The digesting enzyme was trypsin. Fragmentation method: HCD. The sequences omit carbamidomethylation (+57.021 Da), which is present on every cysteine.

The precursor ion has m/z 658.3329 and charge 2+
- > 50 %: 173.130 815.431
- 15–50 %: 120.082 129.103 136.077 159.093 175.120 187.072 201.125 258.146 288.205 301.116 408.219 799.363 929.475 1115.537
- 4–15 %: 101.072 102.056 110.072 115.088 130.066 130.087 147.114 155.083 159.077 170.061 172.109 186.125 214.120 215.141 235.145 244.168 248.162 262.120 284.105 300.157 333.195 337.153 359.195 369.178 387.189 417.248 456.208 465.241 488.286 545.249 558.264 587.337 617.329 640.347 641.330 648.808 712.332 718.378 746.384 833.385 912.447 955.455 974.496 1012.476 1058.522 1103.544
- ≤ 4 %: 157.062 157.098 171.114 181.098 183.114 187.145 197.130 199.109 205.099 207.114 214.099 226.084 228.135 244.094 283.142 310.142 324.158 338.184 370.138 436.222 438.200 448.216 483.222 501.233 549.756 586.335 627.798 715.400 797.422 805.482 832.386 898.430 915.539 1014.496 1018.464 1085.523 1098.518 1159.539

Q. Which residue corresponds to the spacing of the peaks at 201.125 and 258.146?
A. Spacing 57.021 -> glycine (G), residue mass 57.021.

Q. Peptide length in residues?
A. The peptide has 12 residues.

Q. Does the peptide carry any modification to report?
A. Affirmative: deamidation on Q4.

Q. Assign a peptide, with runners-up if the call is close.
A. {"SLGQ[Deamidated]NPTEAELR": "very strong"}

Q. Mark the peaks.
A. 815.431 y(7), 173.130 a(2), 1115.537 y(10), 929.475 y(8), 201.125 b(2), 288.205 y(2), 175.120 y(1), 408.219 y(7)++, 258.146 b(3), 187.072 GQ[Deamidated] internal, 301.116 GQ[Deamidated]N internal, 488.286 y(4), 718.378 y(6), 387.189 b(4), 617.329 y(5), 1058.522 y(9), 159.077 GQ[Deamidated]-CO internal, 465.241 y(8)++, 102.056 imm(E), 300.157 LGQ[Deamidated] internal, 369.178 b(4)-H2O, 417.248 y(3), 359.195 a(4), 912.447 y(8)-NH3, 797.422 y(7)-H2O, 183.114 b(2)-H2O, 199.109 PT internal, 244.094 Q[Deamidated]N internal, 501.233 b(5), 483.222 b(5)-H2O, 1098.518 y(10)-NH3, 171.114 LG internal, 181.098 PT-H2O internal, 549.756 y(10)-NH3++

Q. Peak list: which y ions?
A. y1, y2, y3, y4, y5, y6, y7, y8, y9 and y10.

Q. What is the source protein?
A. Calmodulin-like protein 3 (CALML3, P27482), residues 39 to 50.

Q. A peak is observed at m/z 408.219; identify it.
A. The ion observed at m/z 408.219 is y(7)++. It represents the last 7 residues (PTEAELR), charge 2+.